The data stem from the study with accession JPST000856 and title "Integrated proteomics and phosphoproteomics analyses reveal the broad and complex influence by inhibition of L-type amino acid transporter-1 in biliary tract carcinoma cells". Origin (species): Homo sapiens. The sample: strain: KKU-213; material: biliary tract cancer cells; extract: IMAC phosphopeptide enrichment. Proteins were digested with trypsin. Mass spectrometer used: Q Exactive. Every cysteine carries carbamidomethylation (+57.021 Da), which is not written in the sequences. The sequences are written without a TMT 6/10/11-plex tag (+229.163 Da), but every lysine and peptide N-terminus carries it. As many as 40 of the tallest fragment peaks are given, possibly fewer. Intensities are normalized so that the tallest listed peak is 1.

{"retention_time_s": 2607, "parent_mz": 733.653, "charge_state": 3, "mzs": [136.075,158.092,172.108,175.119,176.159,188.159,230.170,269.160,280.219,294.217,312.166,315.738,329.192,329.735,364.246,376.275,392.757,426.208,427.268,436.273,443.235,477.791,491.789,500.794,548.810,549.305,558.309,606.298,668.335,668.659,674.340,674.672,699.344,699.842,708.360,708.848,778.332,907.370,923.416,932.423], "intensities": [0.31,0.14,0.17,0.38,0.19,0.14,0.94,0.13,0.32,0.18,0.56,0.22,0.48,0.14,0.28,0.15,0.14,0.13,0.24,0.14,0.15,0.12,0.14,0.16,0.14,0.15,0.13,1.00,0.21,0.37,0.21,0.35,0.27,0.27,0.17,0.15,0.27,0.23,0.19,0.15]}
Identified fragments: y1 +R (175.12) | y3 +PG (329.19) | y4 +N (443.24) | b1++ +K (294.22) | b2++ +A (329.74) | b9++ (699.84) | y1-NH3 (158.09) | y3-NH3 (312.17) | y4-NH3 (426.21) | b3-H3PO4++ (364.25) | b4-H3PO4++ (392.76) | b5-H3PO4++ (436.27) | b6-H3PO4++ (500.79) | b10-H3PO4++ (708.36) | imm Y (136.08) | intact tag (230.17)
Suggested sequence: KAS[Phospho]GSENEGDY[Phospho]NPGR, favoured; KAS[Phospho]GS[Phospho]ENEGDYNPGR, outside chance
The peaks do not settle the modification site.
Source protein: DNA topoisomerase 2-beta (TOP2B, Q02880); Location: 1548-1562; Protein's organism: Homo sapiens; Measured neutral mass: 2197.937 Da